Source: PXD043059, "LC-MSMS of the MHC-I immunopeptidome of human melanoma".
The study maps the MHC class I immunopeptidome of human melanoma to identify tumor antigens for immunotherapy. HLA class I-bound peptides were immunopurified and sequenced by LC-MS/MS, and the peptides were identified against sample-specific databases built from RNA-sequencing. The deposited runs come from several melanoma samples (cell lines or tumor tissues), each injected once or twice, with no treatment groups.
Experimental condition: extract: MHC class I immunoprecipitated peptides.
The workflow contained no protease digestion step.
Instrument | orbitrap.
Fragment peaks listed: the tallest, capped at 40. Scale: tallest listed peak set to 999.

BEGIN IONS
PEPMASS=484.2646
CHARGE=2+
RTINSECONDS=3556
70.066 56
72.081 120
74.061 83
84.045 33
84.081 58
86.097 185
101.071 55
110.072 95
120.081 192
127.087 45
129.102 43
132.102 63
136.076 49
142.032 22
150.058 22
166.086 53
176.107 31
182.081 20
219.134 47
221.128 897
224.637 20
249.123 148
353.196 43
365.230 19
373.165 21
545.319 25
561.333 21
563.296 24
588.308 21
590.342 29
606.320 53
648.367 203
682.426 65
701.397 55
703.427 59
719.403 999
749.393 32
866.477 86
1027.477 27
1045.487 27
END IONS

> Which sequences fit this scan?
1) TFASRVSSL (prob. 99%)

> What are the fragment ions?
72.08 imm(V) | 74.06 a_1 | 86.10 imm(L/I) | 120.08 imm(F) | 132.10 y_1 | 219.13 y_2 | 221.13 a_2 | 249.12 b_2 | 561.33 y_5 | 563.30 b_5 | 648.37 y_6 | 701.40 y_7-H2O | 719.40 y_7 | 749.39 b_7 | 866.48 y_8